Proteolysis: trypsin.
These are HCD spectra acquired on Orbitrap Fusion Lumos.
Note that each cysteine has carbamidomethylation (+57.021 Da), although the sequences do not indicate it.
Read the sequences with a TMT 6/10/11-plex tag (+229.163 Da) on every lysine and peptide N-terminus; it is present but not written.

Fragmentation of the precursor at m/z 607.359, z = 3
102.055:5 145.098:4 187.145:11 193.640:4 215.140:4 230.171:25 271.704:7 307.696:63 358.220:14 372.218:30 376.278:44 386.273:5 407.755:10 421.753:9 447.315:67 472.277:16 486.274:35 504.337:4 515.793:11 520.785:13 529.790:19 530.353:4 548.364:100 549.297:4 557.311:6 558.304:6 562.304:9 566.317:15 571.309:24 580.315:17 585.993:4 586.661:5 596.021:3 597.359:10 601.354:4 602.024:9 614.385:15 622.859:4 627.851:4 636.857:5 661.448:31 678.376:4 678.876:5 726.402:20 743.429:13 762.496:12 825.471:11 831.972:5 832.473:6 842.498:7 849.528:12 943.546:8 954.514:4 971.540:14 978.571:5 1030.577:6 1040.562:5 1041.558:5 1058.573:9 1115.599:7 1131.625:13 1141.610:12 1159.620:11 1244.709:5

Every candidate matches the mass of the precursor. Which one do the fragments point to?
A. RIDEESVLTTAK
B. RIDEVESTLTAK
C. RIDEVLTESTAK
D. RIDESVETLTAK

Candidate B. Matched ions (b and y): 13 for A, 22 for B, 13 for C and 16 for D.

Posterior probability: 0.99
Peak assignments: {"376.278": "y1", "447.315": "y2", "548.364": "y3", "661.448": "y4", "762.496": "y5", "849.528": "y6", "978.571": "y7", "386.273": "b1", "193.640": "b1^2", "614.385": "b3", "307.696": "b3^2", "743.429": "b4", "372.218": "b4^2", "842.498": "b5", "421.753": "b5^2", "971.540": "b6", "486.274": "b6^2", "1058.573": "b7", "529.790": "b7^2", "1159.620": "b8", "580.315": "b8^2", "636.857": "b9^2", "530.353": "y3-H2O", "597.359": "b3-NH3", "726.402": "b4-NH3", "825.471": "b5-NH3", "954.514": "b6-NH3", "1040.562": "b7-H2O", "520.785": "b7-H2O^2", "1141.610": "b8-H2O", "571.309": "b8-H2O^2", "627.851": "b9-H2O^2", "678.376": "b10-H2O^2", "943.546": "a6", "1030.577": "a7", "1131.625": "a8", "601.354": "p-H2O^3", "187.145": "internal TL-CO", "215.140": "internal TL", "102.055": "imm(E)", "230.171": "cleaved tag", "678.876": "b10-H2O^2 isotope", "1041.558": "b7-H2O isotope"}